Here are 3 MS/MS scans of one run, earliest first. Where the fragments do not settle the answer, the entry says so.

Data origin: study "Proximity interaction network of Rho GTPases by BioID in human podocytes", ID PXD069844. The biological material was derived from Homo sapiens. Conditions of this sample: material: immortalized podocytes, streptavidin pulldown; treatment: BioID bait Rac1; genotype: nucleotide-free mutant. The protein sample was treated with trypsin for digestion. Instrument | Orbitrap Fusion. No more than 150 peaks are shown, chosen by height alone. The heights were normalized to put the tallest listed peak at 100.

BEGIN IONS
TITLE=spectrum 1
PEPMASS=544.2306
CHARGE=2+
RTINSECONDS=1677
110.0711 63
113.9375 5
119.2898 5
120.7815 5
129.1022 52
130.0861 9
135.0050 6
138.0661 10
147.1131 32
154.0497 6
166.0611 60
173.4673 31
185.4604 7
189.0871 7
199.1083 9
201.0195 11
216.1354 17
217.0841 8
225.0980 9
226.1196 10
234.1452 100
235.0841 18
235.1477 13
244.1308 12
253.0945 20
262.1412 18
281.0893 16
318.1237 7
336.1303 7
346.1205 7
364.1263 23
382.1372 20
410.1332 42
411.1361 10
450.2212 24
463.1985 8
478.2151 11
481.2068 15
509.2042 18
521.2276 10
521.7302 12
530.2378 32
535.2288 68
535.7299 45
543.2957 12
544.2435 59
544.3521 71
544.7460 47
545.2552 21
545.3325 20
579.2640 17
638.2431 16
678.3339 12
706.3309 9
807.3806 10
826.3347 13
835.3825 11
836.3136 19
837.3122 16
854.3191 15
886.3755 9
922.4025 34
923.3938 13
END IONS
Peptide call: NSADYSSESK [75%]
Matched peaks:
y2: 234.15
precursor-H2O^2: 535.23
y1-H2O: 129.10
precursor-H2O^2 13C: 535.73
y1: 147.11
y4: 450.22
b8-H2O: 836.31
y2-H2O: 216.14
b6: 638.24
b8-H2O 13C: 837.31
b8: 854.32
y2 13C: 235.15
y8: 886.38
y1-NH3: 130.09

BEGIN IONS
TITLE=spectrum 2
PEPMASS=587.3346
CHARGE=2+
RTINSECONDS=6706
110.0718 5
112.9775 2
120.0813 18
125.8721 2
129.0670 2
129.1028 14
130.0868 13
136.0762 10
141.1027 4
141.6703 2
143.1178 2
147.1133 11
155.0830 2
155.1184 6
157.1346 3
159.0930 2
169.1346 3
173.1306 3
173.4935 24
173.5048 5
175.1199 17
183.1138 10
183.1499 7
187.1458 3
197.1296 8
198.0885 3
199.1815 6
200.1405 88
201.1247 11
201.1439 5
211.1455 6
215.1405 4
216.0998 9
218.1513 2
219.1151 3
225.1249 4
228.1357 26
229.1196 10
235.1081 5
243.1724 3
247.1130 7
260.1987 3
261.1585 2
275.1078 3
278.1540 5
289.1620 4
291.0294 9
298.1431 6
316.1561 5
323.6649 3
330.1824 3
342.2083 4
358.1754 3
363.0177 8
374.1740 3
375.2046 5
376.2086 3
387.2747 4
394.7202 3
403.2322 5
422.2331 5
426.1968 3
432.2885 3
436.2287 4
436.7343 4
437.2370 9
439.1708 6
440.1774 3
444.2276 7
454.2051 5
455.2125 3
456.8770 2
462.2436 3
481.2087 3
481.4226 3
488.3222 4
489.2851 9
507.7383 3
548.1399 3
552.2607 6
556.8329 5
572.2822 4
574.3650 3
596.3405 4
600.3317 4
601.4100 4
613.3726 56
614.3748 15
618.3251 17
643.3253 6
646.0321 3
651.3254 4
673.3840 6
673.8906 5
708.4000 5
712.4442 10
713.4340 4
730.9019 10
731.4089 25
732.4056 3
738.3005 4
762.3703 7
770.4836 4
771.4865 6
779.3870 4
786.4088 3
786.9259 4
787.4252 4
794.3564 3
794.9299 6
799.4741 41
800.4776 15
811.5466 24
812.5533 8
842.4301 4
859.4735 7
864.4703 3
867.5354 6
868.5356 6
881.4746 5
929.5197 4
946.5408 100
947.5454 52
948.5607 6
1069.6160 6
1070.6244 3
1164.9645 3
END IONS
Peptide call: NIFSVPEIVR [99%]
Theoretical neutral mass: 1172.6554 Da
Bonds covered: 6 of 9
From protein: Exocyst complex component 3 (EXOC3, O60645)
Protein positions: 118-127
Matched peaks:
y8: 946.54
a2: 200.14
y5: 613.37
y8 13C: 947.55
y7: 799.47
b2: 228.14
imm(F): 120.08
y1: 175.12
y7 13C: 800.48
y5 13C: 614.37
y6: 712.44
int. VP: 197.13
b4-H2O: 444.23
a2 13C: 201.14
int. FS: 235.11
b3: 375.20
y5-NH3: 596.34
y3: 387.27
y8-NH3: 929.52
b3-NH3: 358.18
b4: 462.24
int. VP-CO: 169.13

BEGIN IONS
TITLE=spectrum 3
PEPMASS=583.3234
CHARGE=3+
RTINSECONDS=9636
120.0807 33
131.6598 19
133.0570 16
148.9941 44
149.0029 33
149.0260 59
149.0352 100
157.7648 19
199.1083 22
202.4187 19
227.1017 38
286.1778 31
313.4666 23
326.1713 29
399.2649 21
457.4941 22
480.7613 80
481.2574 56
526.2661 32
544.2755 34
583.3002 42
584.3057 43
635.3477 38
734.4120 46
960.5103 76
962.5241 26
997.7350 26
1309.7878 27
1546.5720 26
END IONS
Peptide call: EFITALIPEVILC[+58.0055]TK [60%]
Matched peaks:
y8^2: 480.76
y8: 960.51
y6: 734.41
y5: 635.35
b5-H2O: 544.28
imm(F): 120.08
int. ITA: 286.18
int. PEV: 326.17